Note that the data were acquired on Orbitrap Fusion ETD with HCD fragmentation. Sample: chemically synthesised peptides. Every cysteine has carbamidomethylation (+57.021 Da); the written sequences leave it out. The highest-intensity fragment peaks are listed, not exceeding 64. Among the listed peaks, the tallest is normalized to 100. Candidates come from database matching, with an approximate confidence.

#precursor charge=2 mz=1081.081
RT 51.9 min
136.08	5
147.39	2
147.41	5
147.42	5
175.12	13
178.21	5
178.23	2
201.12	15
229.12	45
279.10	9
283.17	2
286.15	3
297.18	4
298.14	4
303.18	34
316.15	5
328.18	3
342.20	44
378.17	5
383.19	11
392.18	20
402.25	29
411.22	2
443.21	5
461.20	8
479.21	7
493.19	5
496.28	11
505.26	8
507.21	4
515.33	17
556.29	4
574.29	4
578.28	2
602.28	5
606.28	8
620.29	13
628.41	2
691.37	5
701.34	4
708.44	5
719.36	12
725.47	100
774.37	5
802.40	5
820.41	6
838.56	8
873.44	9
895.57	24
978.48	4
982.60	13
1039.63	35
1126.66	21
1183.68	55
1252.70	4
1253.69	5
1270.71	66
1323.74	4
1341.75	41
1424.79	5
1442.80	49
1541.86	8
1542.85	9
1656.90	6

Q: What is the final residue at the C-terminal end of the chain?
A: Arginine (R).

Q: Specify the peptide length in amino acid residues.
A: The peptide is 21 residues long.

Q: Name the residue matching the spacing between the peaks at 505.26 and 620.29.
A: Difference 115.03, in line with aspartate (D) (residue mass 115.03).

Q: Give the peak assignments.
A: 175.12 y1, 303.18 y2, 402.25 y3, 515.33 y4, 628.41 y5, 725.47 y6, 838.56 y7, 895.57 y8, 982.60 y9, 1039.63 y10, 1126.66 y11, 1183.68 y12, 1270.71 y13, 1341.75 y14, 1442.80 y15, 1541.86 y16, 1656.90 y17, 229.12 b2, 342.20 b3, 505.26 b4, 620.29 b5, 719.36 b6, 820.41 b7, 978.48 b9, 286.15 y2-NH3, 708.44 y6-NH3, 1252.70 y13-H2O, 1253.69 y13-NH3, 1323.74 y14-H2O, 1424.79 y15-H2O, 602.28 b5-H2O, 802.40 b7-H2O, 873.44 b8-H2O, 201.12 a2, 691.37 a6, 279.10 YD internal, 298.14 DVT-H2O internal, 316.15 DVT internal, 378.17 YDV internal, 392.18 IYD internal, 479.21 YDVT internal, 136.08 imm(Y), 1542.85 y16 isotope

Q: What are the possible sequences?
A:
1. DLIYDVTASGSGSGLPLLVQR	0.99